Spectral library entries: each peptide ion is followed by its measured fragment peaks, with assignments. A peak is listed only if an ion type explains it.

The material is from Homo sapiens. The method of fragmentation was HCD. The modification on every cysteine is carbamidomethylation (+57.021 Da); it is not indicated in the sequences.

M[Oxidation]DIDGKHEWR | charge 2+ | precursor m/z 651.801
110.0719[53] [immonium H]
158.0932[30] [y1-NH3]
175.1198[324] [y1]
186.1249[62] [int(GK)]
199.0728[117] [b2-CH4SO]
245.0607[37] [b2-H2O]
263.0705[351] [b2]
267.1109[55] [int(HE)]
301.1517[34] [int(DGK)]
312.1566[156] [b3-CH4SO]
348.1577[42] [a3]
361.1999[999] [y2]
376.1558[238] [b3]
406.7143[159] [y6 2+]
427.1841[129] [b4-CH4SO]
464.2296[58] [y7 2+]
490.2409[309] [y3]
491.1833[89] [b4]
511.7585[31] [y8-H2O 2+]
512.2614[48] [y8-NH3 2+]
520.7703[309] [y8 2+]
619.8046[436] [p-CH4SO 2+]
627.3026[914] [y4]
755.3934[102] [y5]
795.3847[55] [y6-NH3]
812.4224[761] [y6]
878.4053[53] [b8-CH4SO]
909.4373[58] [y7-H2O]
927.4498[642] [y7]
942.3946[34] [b8]
1040.5220[132] [y8]
Assignment confidence: 99%

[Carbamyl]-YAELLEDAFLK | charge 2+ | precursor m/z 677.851
102.0551[59] [immonium E]
120.0809[137] [immonium F]
129.1023[112] [y1-H2O]
130.0864[73] [y1-NH3]
136.0757[752] [immonium Y]
147.1128[197] [y1]
173.0917[46] [int(AE-CO)]
179.0815[991] [a1]
199.1812[53] [int(LL-CO)]
201.0871[313] [int(AE)]
207.0764[999] [b1]
215.1391[81] [int(EL-CO)]
219.1126[44] [int(AF)]
227.1768[41] [int(LL)]
233.1649[47] [int(FL-CO)]
243.1331[97] [int(EL)]
260.1969[301] [y2]
261.1598[43] [int(FL)]
278.1136[854] [b2]
314.1708[102] [int(AEL)]
316.1142[174] [int(EDA)]
332.1970[42] [int(AFL)]
334.1409[130] [int(DAF)]
356.2190[36] [int(ELL)]
358.1606[119] [int(LED)]
379.1629[56] [a3]
407.1562[541] [b3]
407.2654[256] [y3]
427.2556[35] [int(AELL)]
429.1973[171] [int(LEDA)]
447.2237[80] [int(DAFL)]
463.1833[85] [int(EDAF)]
471.2459[57] [int(LLED)]
478.3025[279] [y4]
520.2400[61] [b4]
593.3290[243] [y5]
722.3725[364] [y6]
835.4557[477] [y7]
948.5413[272] [y8]
1077.5813[74] [y9]
1148.6241[158] [y10]
Assignment confidence: 99%